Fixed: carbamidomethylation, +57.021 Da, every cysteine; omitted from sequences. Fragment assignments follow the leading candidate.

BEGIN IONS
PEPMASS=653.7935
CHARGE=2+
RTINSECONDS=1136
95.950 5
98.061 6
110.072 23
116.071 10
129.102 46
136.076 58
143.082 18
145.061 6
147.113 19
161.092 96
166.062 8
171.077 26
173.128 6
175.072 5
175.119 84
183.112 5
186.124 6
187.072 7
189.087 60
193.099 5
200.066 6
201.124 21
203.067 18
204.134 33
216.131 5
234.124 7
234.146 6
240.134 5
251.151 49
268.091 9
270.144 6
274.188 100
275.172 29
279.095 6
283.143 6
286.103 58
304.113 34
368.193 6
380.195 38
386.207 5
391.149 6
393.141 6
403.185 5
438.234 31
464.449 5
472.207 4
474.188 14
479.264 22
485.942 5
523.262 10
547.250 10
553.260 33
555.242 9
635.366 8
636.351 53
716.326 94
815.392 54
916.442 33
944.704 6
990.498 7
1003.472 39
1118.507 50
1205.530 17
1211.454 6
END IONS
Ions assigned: y1-H2O (129.102); imm Y (136.076); y1 (147.113); a2 (161.092); b2-H2O (171.077); int. TV-CO (173.128); int. SD-CO (175.072); int. TV-H2O (183.112); y2-H2O (186.124); b2 (189.087); int. TV (201.124); int. SD (203.067); y2 (204.134); y3 (275.172); b3-H2O (286.103); b3 (304.113); b4 (391.149); int. DSTV (403.185); y4 (438.234); b5-H2O (474.188); y5 (553.260); y6 (716.326); y7 (815.392); y8 (916.442); y9 (1003.472); y10 (1118.507); y11 (1205.530)
Proposed peptide: TSDSTVYDYAGK
Confidence: firm
Alternatives: n/a
Mods: none; Chemical formula: C56H83N13O23; Precursor mass error: -0.0 ppm; Source protein: Cytochrome c oxidase subunit 7A2-like, mitochondrial (COX7A2L, O14548); Location: 46-57; Organism: Homo sapiens; Residues whose order the peaks leave open: none

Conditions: Biological source: Homo sapiens. Sample details: run type: fraction series; strain: Hep3B; material: cells; health: hepatocellular carcinoma; method: Q Exactive, data-dependent LC-MS/MS; fraction: fraction 17. Fragmentation was carried out by HCD.